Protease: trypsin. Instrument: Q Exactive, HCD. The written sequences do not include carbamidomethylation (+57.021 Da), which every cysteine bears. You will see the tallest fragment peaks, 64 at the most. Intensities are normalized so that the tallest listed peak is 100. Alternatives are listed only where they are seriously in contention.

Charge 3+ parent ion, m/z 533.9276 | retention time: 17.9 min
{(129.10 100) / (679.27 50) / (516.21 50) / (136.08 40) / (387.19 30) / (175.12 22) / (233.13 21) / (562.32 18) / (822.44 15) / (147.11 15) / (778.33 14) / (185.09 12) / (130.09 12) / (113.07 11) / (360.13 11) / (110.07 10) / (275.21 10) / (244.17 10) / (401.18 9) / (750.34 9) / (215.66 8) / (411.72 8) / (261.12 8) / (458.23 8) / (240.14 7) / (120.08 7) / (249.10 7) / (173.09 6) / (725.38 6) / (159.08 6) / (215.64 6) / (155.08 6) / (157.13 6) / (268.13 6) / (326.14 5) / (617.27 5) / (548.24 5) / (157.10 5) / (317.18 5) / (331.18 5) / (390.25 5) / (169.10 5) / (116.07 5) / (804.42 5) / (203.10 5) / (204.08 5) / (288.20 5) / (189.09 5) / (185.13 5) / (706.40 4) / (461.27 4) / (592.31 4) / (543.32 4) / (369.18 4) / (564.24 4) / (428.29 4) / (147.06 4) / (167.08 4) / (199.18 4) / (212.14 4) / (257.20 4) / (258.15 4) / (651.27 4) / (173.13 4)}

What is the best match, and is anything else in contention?
DREDYVPYTGEKK
How sure: 0.99

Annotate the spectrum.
[(129.10, "y1-18"), (679.27, "b5"), (516.21, "b4"), (136.08, "imm Y"), (562.32, "y5"), (822.44, "y7"), (147.11, "y1"), (778.33, "b6"), (130.09, "y1-17"), (275.21, "y2"), (401.18, "b3"), (750.34, "a6"), (411.72, "y7(2+)"), (725.38, "y6"), (548.24, "PYTGE internal"), (804.42, "y7-18"), (461.27, "y4"), (564.24, "REDY internal"), (257.20, "y2-18"), (651.27, "a5")]